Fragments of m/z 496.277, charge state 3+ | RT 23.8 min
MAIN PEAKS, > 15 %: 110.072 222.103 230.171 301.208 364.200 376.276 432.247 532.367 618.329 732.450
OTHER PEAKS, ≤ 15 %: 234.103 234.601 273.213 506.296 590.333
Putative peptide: (tmt)-AMWHAEGVK(tmt) (prob. 99%)
Mods: a TMT 6/10/11-plex tag on the N-terminus and a TMT 6/10/11-plex tag on K9 | Chemical formula: C62[13C]8H109N15[15N]2O16S | Calculated mass: 1485.8168 Da | Cleavages seen: 6 of 8 | Residues the ladder does not order: A5-E6, G7-V8
Interpreted peaks:
- imm H, 110.072
- cleaved tag, 230.171
- a1, 273.213
- b1, 301.208
- y1, 376.276
- b2, 432.247
- y3, 532.367
- a3, 590.333
- b3, 618.329
- y5, 732.450

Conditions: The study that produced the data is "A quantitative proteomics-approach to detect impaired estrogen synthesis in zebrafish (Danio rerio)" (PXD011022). This one is from Danio rerio. The sample: material: testis; time: 21 days exposure. Enzymatic digestion was performed using trypsin. The peptides were measured on Q Exactive.